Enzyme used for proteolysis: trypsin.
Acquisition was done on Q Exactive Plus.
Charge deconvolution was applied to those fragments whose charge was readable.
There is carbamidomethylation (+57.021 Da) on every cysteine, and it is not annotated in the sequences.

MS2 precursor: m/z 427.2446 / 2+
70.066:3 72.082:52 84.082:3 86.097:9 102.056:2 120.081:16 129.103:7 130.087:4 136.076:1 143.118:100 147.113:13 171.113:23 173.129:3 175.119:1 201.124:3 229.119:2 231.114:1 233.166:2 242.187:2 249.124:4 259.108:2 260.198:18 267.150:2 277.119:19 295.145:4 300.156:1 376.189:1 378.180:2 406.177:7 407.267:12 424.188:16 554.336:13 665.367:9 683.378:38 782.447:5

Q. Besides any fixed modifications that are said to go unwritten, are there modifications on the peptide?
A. None.

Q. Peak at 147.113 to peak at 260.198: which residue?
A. Gap 113.085: leucine or isoleucine (L/I), residue mass 113.084.

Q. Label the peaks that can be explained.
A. 72.082 = Imm-V | 84.082 = Imm-K-NH3 | 86.097 = Imm-L/I | 102.056 = Imm-E | 120.081 = Imm-F | 129.103 = y1-H2O | 130.087 = y1-NH3 | 143.118 = a2 | 147.113 = y1 | 171.113 = b2 | 201.124 = VE-CO internal | 229.119 = VE internal | 242.187 = y2-H2O | 249.124 = EF-CO internal | 259.108 = EF-H2O internal | 260.198 = y2 | 267.150 = FF-CO internal | 277.119 = EF internal | 295.145 = FF internal | 300.156 = b3 | 376.189 = VEF internal | 406.177 = EFF-H2O internal | 407.267 = y3 | 424.188 = EFF internal | 554.336 = y4 | 665.367 = y5-H2O | 683.378 = y5 | 782.447 = y6

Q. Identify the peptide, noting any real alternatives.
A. AVEFFLK (prob. 99%)